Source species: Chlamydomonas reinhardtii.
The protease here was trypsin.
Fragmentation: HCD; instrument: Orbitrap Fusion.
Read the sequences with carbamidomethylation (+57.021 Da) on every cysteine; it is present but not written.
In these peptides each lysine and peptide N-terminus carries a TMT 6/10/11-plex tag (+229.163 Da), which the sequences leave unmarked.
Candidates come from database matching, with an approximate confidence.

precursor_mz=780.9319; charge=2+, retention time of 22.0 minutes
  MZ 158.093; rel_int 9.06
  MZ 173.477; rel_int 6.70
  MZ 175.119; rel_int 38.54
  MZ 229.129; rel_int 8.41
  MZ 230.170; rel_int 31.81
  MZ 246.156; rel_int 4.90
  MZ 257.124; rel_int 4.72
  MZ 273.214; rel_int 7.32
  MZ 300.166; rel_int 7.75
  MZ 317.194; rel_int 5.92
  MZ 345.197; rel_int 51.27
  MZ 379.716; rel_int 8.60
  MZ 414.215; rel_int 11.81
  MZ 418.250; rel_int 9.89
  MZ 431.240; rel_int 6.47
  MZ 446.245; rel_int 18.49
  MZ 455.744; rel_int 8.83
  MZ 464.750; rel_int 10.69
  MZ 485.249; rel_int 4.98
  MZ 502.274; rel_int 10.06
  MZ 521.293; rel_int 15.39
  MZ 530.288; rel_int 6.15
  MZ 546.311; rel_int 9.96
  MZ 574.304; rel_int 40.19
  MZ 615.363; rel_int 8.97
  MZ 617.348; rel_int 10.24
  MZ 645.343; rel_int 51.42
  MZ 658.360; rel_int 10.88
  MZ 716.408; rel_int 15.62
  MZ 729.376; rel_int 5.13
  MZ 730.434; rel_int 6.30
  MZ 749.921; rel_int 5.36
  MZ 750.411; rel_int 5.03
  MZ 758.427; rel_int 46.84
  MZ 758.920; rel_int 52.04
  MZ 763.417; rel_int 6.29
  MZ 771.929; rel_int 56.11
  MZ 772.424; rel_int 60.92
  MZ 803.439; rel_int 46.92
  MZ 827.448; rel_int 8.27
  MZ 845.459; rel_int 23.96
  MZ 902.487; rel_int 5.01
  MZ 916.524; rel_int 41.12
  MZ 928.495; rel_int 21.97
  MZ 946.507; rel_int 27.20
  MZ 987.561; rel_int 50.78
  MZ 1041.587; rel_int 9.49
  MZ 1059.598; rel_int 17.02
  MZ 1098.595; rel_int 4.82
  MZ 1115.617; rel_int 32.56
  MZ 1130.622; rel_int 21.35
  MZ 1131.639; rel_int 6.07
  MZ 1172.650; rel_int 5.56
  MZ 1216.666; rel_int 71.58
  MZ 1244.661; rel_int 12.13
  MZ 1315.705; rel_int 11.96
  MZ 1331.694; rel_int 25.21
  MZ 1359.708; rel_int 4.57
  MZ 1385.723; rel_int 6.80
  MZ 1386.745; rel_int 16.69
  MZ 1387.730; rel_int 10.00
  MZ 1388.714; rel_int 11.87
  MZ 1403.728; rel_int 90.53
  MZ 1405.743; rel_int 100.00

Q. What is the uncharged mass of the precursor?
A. The m/z less the proton mass (1.00728), all multiplied by 2, is 1559.849 Da.

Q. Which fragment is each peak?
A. y1-NH3 158.093, y1 175.119, y2-NH3 229.129, whole tag 230.170, y2 246.156, internal ANA 257.124, y3-NH3 300.166, y3 317.194, b1 345.197, y4-NH3 414.215, a2 418.250, y4 431.240, b2 446.245, y5-NH3 485.249, y5 502.274, a3 546.311, b3 574.304, y6 615.363, a4 617.348, b4 645.343, y7 716.408, a5 730.434, b5 758.427, precursor-H2O++ 771.929, precursor-NH3++ 772.424, y8 803.439, b6-H2O 827.448, b6 845.459, y9 916.524, b7-H2O 928.495, b7 946.507, y10 987.561, b8-H2O 1041.587, b8 1059.598, y11-NH3 1098.595, y11 1115.617, b9 1130.622, y12 1216.666, b10 1244.661, b11 1315.705, b12 1386.745

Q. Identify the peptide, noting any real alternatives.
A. DTQALSTLANAAR
How sure: firm

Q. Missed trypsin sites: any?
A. Count: 0.

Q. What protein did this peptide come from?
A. Uncharacterized protein (CHLRE_06g298500v5, A0A2K3DQR9), residues 327 to 339.